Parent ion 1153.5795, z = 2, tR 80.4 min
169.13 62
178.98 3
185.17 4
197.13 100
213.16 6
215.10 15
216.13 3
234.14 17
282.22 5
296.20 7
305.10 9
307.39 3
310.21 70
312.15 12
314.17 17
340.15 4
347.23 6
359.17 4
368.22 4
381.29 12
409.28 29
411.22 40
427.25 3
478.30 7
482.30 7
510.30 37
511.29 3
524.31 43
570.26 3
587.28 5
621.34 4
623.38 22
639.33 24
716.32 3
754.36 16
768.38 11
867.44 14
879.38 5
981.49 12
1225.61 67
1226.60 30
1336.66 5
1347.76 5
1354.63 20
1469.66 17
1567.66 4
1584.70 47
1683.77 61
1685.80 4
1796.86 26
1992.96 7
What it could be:
1. VDVPVIVDDEPFNLDEYLSK	0.99
Elemental formula: C105H160N22O36
Calculated monoisotopic mass: 2305.1366 Da
Cleavages seen: 16 of 19
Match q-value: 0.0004
Taxon: Sordaria macrospora
Observed mass: 2305.144 Da
Residues the ladder does not order: V1-D2, P11-F12, S19-K20
Interpreted peaks:
y(2): 234.14
y(3): 347.23
y(5): 639.33
y(6): 754.36
y(7): 867.44
y(8): 981.49
y(10): 1225.61
y(11): 1354.63
y(12): 1469.66
y(13): 1584.70
y(14): 1683.77
y(17): 1992.96
b(2): 215.10
b(3): 314.17
b(4): 411.22
b(5): 510.30
b(6): 623.38
b(16): 1796.86
y(2)-H2O: 216.13
y(11)-H2O: 1336.66
y(13)-NH3: 1567.66
a(5): 482.30
internal VP-CO: 169.13
internal VI-CO: 185.17
internal VP: 197.13
internal VI: 213.16
internal VPV: 296.20
internal PVI: 310.21
internal DVP: 312.15
internal PFN: 359.17
internal VPVI: 409.28
internal VIVD: 427.25
internal PVIVD: 524.31
internal PFNLD: 587.28
internal PFNLDE: 716.32

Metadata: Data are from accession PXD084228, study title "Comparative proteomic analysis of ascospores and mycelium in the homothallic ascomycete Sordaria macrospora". Taxon: Sordaria macrospora. Sample details: genotype: wild type; medium: SWG medium. Enzyme: trypsin. The peptide ions were fragmented by HCD; the mass spectrometer was Q Exactive HF.